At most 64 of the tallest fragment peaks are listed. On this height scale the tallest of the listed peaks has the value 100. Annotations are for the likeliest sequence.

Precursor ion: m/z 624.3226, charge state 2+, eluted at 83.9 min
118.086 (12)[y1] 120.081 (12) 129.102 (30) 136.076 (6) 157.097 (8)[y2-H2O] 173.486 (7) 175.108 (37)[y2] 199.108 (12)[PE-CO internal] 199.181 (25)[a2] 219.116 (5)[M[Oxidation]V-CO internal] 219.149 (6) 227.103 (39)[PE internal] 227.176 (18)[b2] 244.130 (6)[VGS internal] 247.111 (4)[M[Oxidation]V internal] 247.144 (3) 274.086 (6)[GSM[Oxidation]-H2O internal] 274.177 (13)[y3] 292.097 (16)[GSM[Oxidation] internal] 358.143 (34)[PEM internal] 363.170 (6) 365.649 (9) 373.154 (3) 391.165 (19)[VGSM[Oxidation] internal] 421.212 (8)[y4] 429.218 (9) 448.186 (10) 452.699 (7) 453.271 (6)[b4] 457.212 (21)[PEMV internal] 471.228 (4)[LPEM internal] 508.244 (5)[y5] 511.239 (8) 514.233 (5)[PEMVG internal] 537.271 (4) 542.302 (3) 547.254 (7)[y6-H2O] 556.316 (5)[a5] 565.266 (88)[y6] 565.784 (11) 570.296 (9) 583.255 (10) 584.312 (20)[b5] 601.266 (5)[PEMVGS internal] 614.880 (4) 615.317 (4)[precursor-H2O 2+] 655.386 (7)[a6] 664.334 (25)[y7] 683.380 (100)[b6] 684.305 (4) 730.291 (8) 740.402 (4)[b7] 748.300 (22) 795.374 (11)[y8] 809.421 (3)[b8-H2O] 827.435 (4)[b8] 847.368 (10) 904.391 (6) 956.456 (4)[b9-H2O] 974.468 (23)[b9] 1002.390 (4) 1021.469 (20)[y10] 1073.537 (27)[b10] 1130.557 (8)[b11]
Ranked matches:
1. ILPEMVGSM[Oxidation]VGV - secure
Mods: oxidation on M9
Monoisotopic mass: 1246.6301 Da
Precursor error: +0.4 ppm
Share of listed intensity explained: 76%
Bonds covered: 9 of 11
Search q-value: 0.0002
Protein match: Small ribosomal subunit protein uS19 (RPS15, P62841)
Location: 85-96
Order taken from the database: P3-E4

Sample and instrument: Sample: Homo sapiens. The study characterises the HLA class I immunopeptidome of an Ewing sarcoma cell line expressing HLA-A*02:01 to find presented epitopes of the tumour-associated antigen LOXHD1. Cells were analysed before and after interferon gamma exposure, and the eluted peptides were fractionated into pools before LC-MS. Experimental condition: run type: fraction series; strain: SK-N-MC expressing HLA-A*02:01; material: cells; health: Ewing sarcoma; treatment: interferon gamma; dose: 100 IU/mL; time: 24 h; extract: HLA class I peptides (bb7.2 immunoprecipitation); fraction: 1. The experiment did not involve protease digestion of the sample. MS2 spectra: HCD, acquired on Orbitrap Fusion.